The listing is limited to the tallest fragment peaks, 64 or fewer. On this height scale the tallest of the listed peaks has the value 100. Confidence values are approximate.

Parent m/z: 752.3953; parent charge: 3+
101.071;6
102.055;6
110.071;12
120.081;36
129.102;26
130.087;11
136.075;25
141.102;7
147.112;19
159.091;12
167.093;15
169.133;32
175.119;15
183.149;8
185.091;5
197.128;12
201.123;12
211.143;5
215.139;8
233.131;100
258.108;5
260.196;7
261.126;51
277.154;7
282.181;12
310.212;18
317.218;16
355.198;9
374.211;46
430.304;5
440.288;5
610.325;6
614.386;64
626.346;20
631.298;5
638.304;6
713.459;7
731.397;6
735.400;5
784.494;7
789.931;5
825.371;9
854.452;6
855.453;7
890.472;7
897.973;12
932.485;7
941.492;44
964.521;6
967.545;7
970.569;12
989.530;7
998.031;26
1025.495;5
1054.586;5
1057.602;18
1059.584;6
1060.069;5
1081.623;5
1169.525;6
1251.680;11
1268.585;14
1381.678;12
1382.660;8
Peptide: M[Oxidation]LISSEDVLH[Carbamidomethyl]SWAVPSLGLK (probable, 90%)
Modifications: oxidation on M1 and carbamidomethylation on H10
Precursor error: -1.2 ppm
Bond coverage: 16 of 19
Precursor neutral mass: 2254.164 Da
Peak identities:
101.071;6 "?"
102.055;6 "immonium E"
110.071;12 "immonium H"
120.081;36 "?"
129.102;26 "y1-H2O"
130.087;11 "y1-NH3"
136.075;25 "?"
141.102;7 "?"
147.112;19 "y1"
159.091;12 "immonium W"
167.093;15 "?"
169.133;32 "?"
175.119;15 "?"
183.149;8 "?"
185.091;5 "PS internal"
197.128;12 "b2-CH4SO"
201.123;12 "IS internal"
211.143;5 "?"
215.139;8 "?"
233.131;100 "a2"
258.108;5 "?"
260.196;7 "y2"
261.126;51 "b2"
277.154;7 "?"
282.181;12 "?"
310.212;18 "b3-CH4SO"
317.218;16 "y3"
355.198;9 "AVPS internal"
374.211;46 "b3"
430.304;5 "y4"
440.288;5 "?"
610.325;6 "?"
614.386;64 "y6"
626.346;20 "y11++"
631.298;5 "?"
638.304;6 "?"
713.459;7 "y7"
731.397;6 "?"
735.400;5 "?"
784.494;7 "y8"
789.931;5 "y14++"
825.371;9 "?"
854.452;6 "y15++"
855.453;7 "?"
890.472;7 "?"
897.973;12 "y16++"
932.485;7 "y17-H2O++"
941.492;44 "y17++"
964.521;6 "?"
967.545;7 "?"
970.569;12 "y9"
989.530;7 "?"
998.031;26 "y18++"
1025.495;5 "?"
1054.586;5 "y19++"
1057.602;18 "y10"
1059.584;6 "?"
1060.069;5 "?"
1081.623;5 "?"
1169.525;6 "?"
1251.680;11 "y11"
1268.585;14 "?"
1381.678;12 "?"
1382.660;8 "?"

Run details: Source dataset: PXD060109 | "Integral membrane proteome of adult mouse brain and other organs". Sample organism: Mus musculus. The protease here was trypsin.